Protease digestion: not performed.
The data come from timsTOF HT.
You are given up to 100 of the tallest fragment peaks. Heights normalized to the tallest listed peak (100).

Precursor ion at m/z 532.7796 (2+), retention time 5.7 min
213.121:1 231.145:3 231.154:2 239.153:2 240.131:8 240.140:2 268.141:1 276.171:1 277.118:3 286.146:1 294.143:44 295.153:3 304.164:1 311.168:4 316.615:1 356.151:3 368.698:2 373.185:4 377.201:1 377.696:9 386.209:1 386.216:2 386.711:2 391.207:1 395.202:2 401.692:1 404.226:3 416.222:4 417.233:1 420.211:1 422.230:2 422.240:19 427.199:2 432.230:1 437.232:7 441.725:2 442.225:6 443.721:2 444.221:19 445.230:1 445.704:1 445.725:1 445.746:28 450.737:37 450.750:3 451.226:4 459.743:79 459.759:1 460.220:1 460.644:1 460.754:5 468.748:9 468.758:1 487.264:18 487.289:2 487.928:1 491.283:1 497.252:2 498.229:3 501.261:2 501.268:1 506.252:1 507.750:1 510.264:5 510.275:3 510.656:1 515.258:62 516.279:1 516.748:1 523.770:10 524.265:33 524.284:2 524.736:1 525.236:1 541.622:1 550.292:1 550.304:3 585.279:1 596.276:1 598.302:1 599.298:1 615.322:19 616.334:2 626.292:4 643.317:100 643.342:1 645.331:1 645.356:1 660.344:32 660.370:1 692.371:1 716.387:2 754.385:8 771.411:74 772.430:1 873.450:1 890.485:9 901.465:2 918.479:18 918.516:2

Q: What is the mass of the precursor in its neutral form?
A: Mass (neutral) 1063.545 Da, computed as (m/z − 1.00728) × 2.

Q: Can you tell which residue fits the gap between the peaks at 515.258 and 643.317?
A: A residue mass of 128.059, that of glutamine (Q), matches the observed gap of 128.059.

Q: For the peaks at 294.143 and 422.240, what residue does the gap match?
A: Observed difference: 128.097. Matching residue: lysine (K). Residue mass: 128.095.

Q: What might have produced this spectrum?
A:
1. RESAAQKFQ | 99%

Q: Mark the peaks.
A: y2+ (294.143); y3+ (422.240); y4+ (550.304); y5++ (311.168); y6+ (692.371); b3+ (373.185); b4+ (444.221); b5+ (515.258); b6+ (643.317); b7+ (771.411); b7++ (386.209); b8+ (918.479); b8++ (459.743); y2-NH3+ (277.118); y3-H2O+ (404.226); y8-H2O++ (445.725); b2-H2O+ (268.141); b5-H2O+ (497.252); b5-NH3+ (498.229); b6-NH3+ (626.292); b7-NH3+ (754.385); b7-H2O++ (377.201); b7-NH3++ (377.696); b8-H2O++ (450.737); b8-NH3++ (451.226); a5+ (487.264); a6+ (615.322); a8+ (890.485); precursor-H2O++ (523.770); precursor-NH3++ (524.265); KF internal (276.171)

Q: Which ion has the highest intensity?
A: It is b6+ at m/z 643.317: the first 6 residues (RESAAQ), charge 1+.

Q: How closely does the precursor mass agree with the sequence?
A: The calculated value is m/z 532.7778, and the resulting error is +3.4 ppm.